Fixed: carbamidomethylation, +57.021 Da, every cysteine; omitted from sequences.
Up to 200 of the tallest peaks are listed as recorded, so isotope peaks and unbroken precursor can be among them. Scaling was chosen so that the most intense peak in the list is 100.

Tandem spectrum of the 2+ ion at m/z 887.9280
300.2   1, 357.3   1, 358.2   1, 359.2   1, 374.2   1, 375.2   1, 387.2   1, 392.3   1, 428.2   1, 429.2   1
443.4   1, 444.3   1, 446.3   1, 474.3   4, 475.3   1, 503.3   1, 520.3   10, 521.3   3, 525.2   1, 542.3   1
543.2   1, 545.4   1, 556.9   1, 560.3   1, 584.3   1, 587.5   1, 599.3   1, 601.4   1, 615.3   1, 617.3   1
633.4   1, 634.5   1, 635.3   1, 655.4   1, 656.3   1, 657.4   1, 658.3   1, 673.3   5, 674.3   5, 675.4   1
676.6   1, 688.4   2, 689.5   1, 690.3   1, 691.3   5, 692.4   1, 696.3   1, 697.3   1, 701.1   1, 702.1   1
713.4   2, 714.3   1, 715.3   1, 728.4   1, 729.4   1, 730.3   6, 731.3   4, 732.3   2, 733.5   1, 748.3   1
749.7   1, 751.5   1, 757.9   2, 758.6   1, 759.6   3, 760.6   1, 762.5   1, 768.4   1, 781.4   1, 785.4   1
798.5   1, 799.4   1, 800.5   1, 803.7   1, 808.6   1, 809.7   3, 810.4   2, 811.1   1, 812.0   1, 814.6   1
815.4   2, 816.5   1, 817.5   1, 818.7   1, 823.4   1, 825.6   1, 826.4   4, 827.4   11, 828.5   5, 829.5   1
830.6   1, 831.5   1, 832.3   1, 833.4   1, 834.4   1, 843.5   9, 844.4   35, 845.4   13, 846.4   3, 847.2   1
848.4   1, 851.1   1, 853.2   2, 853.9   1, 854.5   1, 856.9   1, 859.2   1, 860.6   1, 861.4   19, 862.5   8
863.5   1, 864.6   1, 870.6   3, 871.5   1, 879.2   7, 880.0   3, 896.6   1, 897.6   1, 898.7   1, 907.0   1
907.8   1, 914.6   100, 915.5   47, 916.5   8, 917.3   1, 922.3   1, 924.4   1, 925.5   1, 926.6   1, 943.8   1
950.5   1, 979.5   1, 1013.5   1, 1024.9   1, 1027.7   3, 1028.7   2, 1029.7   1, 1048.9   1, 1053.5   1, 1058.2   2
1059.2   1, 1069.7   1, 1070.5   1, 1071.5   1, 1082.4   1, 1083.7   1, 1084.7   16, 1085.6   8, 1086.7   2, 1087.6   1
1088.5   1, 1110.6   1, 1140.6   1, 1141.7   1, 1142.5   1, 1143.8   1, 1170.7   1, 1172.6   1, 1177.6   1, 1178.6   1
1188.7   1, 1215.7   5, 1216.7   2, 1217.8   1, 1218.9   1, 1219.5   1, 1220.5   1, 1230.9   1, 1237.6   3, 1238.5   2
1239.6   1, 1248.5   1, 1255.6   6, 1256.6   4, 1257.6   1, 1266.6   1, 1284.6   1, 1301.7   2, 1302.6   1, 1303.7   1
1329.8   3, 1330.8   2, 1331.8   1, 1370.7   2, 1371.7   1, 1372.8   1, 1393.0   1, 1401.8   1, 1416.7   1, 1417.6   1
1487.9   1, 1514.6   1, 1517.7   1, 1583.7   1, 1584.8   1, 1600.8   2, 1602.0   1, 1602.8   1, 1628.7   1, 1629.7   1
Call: EMNANMGIPETIDALR
ID confidence: high
Modifications: none
Molecular formula: C73H123N21O26S2
Calculated mass: 1773.8390 Da
Share of listed intensity explained: 61%
Bond coverage: 8 of 15
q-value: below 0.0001
Observed mass: 1773.841 Da
Fragment assignments:
mz,ion
474.3,y4
475.3,y4 isotope
673.3,b6-H2O
674.3,b6-NH3
675.4,b6-NH3 isotope
688.4,y6
689.5,y6 isotope
691.3,b6
692.4,b6 isotope
730.3,b7-H2O
843.5,b8-H2O
844.4,b8-NH3
845.4,b8-NH3 isotope
861.4,b8
862.5,b8 isotope
914.6,y8
915.5,y8 isotope
1027.7,y9
1028.7,y9 isotope
1084.7,y10
1085.6,y10 isotope
1215.7,y11
1216.7,y11 isotope
1301.7,b12
1302.6,b12 isotope
1329.8,y12
1330.8,y12 isotope
1600.8,b15

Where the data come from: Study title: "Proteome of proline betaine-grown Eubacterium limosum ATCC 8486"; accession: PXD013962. Sample origin: Eubacterium limosum. Sample conditions: strain: ATCC 8486; material: cells; medium: defined medium with 50 mM proline betaine; treatment: growth substrate proline betaine. Proteolysis was carried out with trypsin. The mass spectrometer was Orbitrap Fusion. Fragment masses are of low resolution, good to about 0.5 m/z.